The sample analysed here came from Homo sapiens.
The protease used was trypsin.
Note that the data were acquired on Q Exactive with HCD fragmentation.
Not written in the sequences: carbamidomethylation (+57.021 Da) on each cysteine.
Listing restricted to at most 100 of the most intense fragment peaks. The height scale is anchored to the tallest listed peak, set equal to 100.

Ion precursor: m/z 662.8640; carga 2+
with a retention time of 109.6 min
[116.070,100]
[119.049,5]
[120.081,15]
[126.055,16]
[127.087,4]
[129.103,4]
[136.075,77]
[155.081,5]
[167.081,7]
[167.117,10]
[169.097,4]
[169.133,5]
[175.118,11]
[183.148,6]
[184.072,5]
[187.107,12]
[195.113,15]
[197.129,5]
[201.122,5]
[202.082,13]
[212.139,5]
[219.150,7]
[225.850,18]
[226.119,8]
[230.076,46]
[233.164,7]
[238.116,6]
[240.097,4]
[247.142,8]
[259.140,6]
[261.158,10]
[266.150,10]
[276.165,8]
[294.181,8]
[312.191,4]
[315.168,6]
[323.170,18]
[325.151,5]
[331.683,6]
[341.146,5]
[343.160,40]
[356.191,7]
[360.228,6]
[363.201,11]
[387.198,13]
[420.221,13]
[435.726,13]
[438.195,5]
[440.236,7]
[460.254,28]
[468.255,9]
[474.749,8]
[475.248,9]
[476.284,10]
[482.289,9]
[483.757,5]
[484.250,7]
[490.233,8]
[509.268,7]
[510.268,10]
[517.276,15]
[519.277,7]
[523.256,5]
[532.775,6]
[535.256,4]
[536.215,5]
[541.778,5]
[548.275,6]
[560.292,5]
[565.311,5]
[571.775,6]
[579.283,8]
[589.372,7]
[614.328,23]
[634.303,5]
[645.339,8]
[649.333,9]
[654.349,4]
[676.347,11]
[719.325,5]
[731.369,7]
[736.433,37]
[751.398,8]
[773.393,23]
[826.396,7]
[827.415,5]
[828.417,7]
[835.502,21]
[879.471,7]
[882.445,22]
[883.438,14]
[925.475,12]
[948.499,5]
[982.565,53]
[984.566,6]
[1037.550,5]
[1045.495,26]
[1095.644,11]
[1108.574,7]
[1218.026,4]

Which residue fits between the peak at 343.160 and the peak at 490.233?
Observed 147.073, residue mass 147.068, matched to phenylalanine (F).

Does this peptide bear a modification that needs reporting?
The answer is no.

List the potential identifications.
NDIFVFLLSTR [almost certain]

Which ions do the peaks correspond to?
* 120.081 = F immonium
* 175.118 = y1
* 202.082 = a2
* 230.076 = b2
* 259.140 = y2-NH3
* 276.165 = y2
* 315.168 = a3
* 325.151 = b3-H2O
* 343.160 = b3
* 360.228 = internal-IFV
* 363.201 = y3
* 476.284 = y4
* 490.233 = b4
* 589.372 = y5
* 654.349 = precursor-NH3(2+)
* 736.433 = y6
* 835.502 = y7
* 982.565 = y8
* 1095.644 = y9

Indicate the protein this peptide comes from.
Chromatin-remodeling ATPase INO80 (INO80, Q9ULG1), residues 1167 to 1177.

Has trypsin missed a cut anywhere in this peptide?
No missed sites.